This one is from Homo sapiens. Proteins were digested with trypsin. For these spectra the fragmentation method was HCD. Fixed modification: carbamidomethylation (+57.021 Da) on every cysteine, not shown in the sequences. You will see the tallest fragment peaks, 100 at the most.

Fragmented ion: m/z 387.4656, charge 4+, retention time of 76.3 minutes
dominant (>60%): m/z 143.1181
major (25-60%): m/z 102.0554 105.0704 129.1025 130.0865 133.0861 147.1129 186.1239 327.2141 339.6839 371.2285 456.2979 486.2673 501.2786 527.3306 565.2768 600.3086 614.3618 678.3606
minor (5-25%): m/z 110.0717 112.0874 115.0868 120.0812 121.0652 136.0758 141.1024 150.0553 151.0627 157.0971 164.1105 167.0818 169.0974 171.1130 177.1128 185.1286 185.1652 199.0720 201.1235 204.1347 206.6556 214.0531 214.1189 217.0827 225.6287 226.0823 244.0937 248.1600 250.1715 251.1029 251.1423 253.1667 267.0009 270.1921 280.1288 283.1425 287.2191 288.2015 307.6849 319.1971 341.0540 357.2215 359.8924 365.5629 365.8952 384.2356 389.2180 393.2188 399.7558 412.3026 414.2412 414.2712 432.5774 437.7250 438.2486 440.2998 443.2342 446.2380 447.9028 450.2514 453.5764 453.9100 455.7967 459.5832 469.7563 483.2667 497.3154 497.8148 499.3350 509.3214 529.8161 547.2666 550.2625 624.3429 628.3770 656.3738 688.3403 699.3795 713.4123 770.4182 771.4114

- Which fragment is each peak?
  147.1129 -> y1, 450.2514 -> y3, 225.6287 -> y3++, 565.2768 -> y4, 283.1425 -> y4++, 678.3606 -> y5, 339.6839 -> y5++, 389.2180 -> y6++, 446.2380 -> y7++, 459.5832 -> y11+++, 171.1130 -> b2, 327.2141 -> b3, 164.1105 -> b3++, 440.2998 -> b4, 527.3306 -> b5, 656.3738 -> b6, 770.4182 -> b7, 129.1025 -> y1-H2O, 130.0865 -> y1-NH3, 501.2786 -> y4-CH4SO, 547.2666 -> y4-H2O, 251.1423 -> y4-CH4SO++, 614.3618 -> y5-CH4SO, 307.6849 -> y5-CH4SO++, 357.2215 -> y6-CH4SO++, 414.2412 -> y7-CH4SO++, 437.7250 -> y7-NH3++, 509.3214 -> b5-H2O, 143.1181 -> a2, 412.3026 -> a4, 499.3350 -> a5, 628.3770 -> a6, 486.2673 -> internal-RLSE, 102.0554 -> E immonium, 112.0874 -> R-NH3 immonium

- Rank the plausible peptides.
  1) GIRLSENVIDRM[+15.9949]K 0.99

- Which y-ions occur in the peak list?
  y1, y3, y4, y5, y6, y7 and y11.

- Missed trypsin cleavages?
  n = 2; after R3 and R11.

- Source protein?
  MICOS complex subunit MIC19 (CHCHD3, Q9NX63), residues 25 to 37.

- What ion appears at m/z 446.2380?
  m/z 446.2380 represents y7++, namely the last 7 residues (NVIDRMK), charge 2+.